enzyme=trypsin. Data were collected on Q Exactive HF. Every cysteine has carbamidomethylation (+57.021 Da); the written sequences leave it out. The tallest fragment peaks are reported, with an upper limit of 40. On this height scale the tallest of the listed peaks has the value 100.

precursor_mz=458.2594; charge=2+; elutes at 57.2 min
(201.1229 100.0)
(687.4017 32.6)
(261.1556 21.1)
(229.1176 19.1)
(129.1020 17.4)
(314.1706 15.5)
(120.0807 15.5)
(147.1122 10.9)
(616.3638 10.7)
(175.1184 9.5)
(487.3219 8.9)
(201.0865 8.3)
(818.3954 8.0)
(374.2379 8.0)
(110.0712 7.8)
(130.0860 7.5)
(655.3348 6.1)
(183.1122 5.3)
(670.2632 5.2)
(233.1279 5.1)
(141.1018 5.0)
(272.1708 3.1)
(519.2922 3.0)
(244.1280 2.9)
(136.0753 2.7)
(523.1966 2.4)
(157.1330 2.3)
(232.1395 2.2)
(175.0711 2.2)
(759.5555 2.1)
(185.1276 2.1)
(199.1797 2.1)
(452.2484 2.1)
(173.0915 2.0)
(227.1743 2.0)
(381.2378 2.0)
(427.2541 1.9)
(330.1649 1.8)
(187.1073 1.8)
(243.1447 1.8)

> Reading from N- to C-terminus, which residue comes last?
K (lysine).

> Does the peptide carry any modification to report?
No, none.

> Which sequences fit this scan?
1. DLAELINK, secure, 99%

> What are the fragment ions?
a2+ = 201.1229; y6+ = 687.4017; y2+ = 261.1556; b2+ = 229.1176; y1-H2O+ = 129.1020; int LAE = 314.1706; y1+ = 147.1122; y5+ = 616.3638; y4+ = 487.3219; int AE = 201.0865; y3+ = 374.2379; y1-NH3+ = 130.0860; y2-NH3+ = 244.1280; int LA-CO = 157.1330; int LA = 185.1276; int LI-CO = 199.1797; int AE-CO = 173.0915; int LI = 227.1743; int LAEL = 427.2541; y2-H2O+ = 243.1447

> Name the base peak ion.
m/z 201.1229, ion a2+, the first 2 residues (DL), charge 1+, minus CO.

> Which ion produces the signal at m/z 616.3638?
m/z 616.3638 is identified as y5+, representing the last 5 residues (ELINK), charge 1+.

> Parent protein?
Protein-tyrosine kinase 2-beta (Ptk2b, Q9QVP9), residues 949 to 956.